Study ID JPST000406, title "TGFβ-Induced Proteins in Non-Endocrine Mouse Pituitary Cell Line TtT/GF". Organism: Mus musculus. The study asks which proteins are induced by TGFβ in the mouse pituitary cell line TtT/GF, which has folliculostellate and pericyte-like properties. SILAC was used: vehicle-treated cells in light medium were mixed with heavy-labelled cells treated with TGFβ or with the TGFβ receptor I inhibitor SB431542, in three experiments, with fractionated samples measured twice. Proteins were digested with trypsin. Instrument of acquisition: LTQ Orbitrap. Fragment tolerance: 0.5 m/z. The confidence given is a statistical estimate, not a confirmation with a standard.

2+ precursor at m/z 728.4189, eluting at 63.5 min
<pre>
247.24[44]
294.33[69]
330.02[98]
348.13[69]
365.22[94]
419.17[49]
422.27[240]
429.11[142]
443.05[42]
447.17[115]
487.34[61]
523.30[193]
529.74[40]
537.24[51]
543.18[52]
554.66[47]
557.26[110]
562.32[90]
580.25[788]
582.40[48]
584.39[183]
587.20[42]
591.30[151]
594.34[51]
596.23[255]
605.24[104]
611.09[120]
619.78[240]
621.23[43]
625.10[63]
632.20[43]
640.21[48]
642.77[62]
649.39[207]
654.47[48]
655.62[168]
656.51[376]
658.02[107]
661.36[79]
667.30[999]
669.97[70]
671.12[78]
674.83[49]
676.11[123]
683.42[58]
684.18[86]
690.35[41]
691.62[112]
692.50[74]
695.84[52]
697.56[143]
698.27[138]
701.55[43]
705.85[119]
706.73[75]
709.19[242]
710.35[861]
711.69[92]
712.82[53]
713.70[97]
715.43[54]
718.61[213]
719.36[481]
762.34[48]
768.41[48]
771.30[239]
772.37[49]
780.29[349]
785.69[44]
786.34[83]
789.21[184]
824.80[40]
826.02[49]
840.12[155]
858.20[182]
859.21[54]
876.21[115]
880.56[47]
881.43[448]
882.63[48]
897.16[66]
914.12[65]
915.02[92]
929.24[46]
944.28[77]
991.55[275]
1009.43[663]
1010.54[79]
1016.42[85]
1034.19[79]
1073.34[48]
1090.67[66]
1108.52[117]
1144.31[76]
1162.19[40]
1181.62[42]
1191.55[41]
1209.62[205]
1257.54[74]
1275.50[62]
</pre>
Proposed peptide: FVTVQTISGTGALR[+6.0201] (secure)
Modifications: a heavy SILAC label on R14 | Theoretical neutral mass: 1454.8189 Da | Explained intensity: 43% | Bonds covered: 10 of 13 | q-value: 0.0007 | Protein: Aspartate aminotransferase, mitochondrial (Got2, P05202) | Order not fixed by the main ion series: F1-V2, A12-R14
What each peak is:
667.30,y7
580.25,y6
1009.43,y10
719.36,precursor-H2O++
881.43,y9
780.29,y8
422.27,y4
771.30,b7-H2O
1209.62,y12
523.30,y5
429.11,b4-H2O
1108.52,y11
447.17,b4
557.26,b5-H2O
605.24,y12++
330.02,b3-H2O
365.22,y3
562.32,y6-H2O
1016.42,b10-H2O
1010.54,y10 isotope
1257.54,b13-H2O
419.17,a4
882.63,y9 isotope
762.34,y8-H2O
1191.55,y12-H2O